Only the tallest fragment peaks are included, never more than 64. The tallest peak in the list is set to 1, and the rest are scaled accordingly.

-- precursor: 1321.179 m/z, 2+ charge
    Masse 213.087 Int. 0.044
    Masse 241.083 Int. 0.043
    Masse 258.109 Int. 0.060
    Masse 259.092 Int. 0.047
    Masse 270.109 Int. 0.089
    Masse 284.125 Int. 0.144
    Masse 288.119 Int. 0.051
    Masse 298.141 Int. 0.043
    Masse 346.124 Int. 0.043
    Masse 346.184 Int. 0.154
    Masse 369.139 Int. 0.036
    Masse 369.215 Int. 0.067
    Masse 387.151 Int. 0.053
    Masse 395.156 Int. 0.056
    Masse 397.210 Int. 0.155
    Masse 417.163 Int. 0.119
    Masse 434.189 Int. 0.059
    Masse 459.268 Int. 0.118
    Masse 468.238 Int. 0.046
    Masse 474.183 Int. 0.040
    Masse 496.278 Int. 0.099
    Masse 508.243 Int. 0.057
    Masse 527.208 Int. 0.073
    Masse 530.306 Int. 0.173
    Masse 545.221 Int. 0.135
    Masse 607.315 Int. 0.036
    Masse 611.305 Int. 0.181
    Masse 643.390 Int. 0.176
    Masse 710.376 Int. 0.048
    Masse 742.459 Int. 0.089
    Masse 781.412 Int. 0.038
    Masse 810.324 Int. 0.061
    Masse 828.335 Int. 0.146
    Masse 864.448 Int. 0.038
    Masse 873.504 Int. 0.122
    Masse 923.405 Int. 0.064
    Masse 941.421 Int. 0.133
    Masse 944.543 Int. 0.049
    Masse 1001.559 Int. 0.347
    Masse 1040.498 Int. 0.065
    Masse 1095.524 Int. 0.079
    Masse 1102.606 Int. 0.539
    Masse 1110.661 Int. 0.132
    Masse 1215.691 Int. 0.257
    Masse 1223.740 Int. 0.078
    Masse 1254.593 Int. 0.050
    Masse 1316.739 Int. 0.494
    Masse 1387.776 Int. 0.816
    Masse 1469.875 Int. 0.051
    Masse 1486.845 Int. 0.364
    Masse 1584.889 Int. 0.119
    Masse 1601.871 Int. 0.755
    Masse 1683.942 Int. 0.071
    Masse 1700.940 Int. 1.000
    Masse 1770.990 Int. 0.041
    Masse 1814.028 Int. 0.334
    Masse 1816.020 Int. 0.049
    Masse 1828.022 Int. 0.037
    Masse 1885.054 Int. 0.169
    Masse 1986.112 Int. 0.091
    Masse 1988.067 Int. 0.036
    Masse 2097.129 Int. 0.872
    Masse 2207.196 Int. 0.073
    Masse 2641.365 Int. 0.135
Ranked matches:
1. ASEEQPDAIVDVATLTGAMVLALGNR (prob. 99%)
Modifications: none
Elemental formula: C112H189N31O40S
Theoretical neutral mass: 2640.3429 Da
Explained intensity: 88%
Cleavages seen: 20 of 25
From protein: Probable cytosol aminopeptidase (pepA, A0ABY3Z7W7)
Protein positions: 372-397
Organism: Streptomyces rimosus
Measured neutral mass: 2640.343 Da
Stretches of unproven order: A1-E3, P6-D7, G24-R26
Ion assignments:
1700.940,y17
2097.129,y21
1387.776,y14
1601.871,y16
1102.606,y11
1316.739,y13
1486.845,y15
1001.559,y10
1814.028,y18
1215.691,y12
611.305,internal-PDAIVD
643.390,y6
530.306,y5
1885.054,y19
397.210,internal-PDAI
346.184,y3
828.335,b8
284.125,internal-PDA
2641.365,precursor
545.221,b5
941.421,b9
873.504,y8
417.163,b4
459.268,y4
496.278,internal-PDAIV
742.459,y7
270.109,b3-H2O
527.208,b5-H2O
2207.196,y22-H2O
1040.498,b10
923.405,b9-H2O
810.324,b8-H2O
258.109,internal-EQ
387.151,internal-EEQ
288.119,b3
1254.593,b12
944.543,y9
259.092,internal-EE
213.087,internal-PD
241.083,internal-EE-H2O
346.124,internal-SEE
474.183,internal-SEEQ
369.139,internal-EEQ-H2O

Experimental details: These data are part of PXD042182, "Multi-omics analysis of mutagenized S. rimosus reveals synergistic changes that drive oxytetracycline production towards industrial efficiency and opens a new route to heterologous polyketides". The specimen is from Streptomyces rimosus subsp. rimosus. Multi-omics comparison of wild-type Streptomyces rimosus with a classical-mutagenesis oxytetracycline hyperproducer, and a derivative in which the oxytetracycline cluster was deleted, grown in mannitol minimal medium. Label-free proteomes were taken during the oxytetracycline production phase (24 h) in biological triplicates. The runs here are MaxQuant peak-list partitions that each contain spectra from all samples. Experimental condition: material: cells. The protease used was trypsin. MS instrument: Q Exactive HF. Processing: isotope clusters collapsed and converted to charge 1; other peaks left as measured.